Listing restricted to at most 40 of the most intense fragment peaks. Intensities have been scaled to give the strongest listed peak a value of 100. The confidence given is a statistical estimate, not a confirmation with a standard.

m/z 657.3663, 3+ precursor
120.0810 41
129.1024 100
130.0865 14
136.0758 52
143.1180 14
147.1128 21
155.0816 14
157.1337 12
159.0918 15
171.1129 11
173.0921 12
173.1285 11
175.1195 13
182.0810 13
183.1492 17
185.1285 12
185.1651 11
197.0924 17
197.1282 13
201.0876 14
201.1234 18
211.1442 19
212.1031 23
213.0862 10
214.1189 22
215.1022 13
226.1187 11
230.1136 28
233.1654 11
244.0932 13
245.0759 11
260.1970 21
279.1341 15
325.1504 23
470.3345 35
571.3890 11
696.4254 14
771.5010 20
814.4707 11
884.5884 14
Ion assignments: 147.1128 = y1 +K | 260.1970 = y2 +L | 470.3345 = y4 +PL | 571.3890 = y5 +T | 771.5010 = y7 +SI | 884.5884 = y8 +I | 814.4707 = y15++ | 215.1022 = b2 +[Acetyl]-AT | 129.1024 = y1-H2O | 130.0865 = y1-NH3 | 197.0924 = b2-H2O | 325.1504 = b3-H2O | 244.0932 = internal-AGD
Candidates, best first: {"[Acetyl]-ATQAGDEDKKISITPLLK": "good"}
Chemical formula: C86H148N22O30
Calculated mass: 1969.0732 Da
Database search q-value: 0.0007
Precursor neutral mass: 1969.077 Da

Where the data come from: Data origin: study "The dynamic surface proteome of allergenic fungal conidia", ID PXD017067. Recorded for this sample: organism: Alternaria alternata; material: resting conidia. The peptides result from digestion with trypsin. Note that the instrument was Q Exactive.